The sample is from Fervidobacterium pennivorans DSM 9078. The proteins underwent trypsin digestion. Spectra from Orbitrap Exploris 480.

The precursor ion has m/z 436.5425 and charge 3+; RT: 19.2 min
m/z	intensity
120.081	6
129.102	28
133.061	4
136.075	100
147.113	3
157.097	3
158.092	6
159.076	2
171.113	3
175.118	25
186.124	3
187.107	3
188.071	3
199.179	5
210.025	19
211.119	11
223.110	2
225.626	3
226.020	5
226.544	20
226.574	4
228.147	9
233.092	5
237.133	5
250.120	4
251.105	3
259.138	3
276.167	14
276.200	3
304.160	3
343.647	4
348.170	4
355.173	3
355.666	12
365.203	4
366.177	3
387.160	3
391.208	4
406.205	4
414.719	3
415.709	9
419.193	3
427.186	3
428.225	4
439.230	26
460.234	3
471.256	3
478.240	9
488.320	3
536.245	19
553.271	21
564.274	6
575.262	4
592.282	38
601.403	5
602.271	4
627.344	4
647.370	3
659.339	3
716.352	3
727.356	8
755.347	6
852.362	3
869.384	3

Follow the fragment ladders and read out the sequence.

The precursor at m/z 436.5425 with charge 3+ has a neutral mass of 1306.606 Da.

Reading the y ions from the C-terminus, with water plus a proton (19.018) as the start:
y1 175.118: +156.100 = R
y2 276.167: +101.049 = T
y3 439.230: +163.063 = Y
y4 553.271: +114.041 = N
Delta mass, final y ion to intact peptide (MH+): 754.34 = an open gap

The b series is read from the N-terminus and starts from a proton (1.007):
b2 228.147: +227.140 = perhaps A + R, or L/I + N, or Q + V (order unknown)
b3 391.208: +163.061 = Y
b4 478.240: +87.032 = S
b5 592.282: +114.042 = N
b6 755.347: +163.065 = Y
b7 869.384: +114.037 = N
Subtract the last b ion from the whole peptide (MH+, less water): 420.22 = an open gap

What the steps support is <227.140>YSNYNYTR; they leave the rest open.

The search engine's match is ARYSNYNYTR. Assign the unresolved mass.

The gap of 227.140 is AR, calculated 227.138.
The whole peptide comes to 1306.605 Da, against 1306.606 measured.

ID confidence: high, 99%
Peak annotations: 136.075 is imm(Y), 158.092 is y1-17, 175.118 is y1, 211.119 is b2-17, 228.147 is b2, 259.138 is y2-17, 276.167 is y2, 391.208 is b3, 439.230 is y3, 460.234 is b4-18, 478.240 is b4, 536.245 is y4-17, 553.271 is y4, 575.262 is b5-17, 592.282 is b5, 727.356 is a6, 755.347 is b6, 852.362 is b7-17, 869.384 is b7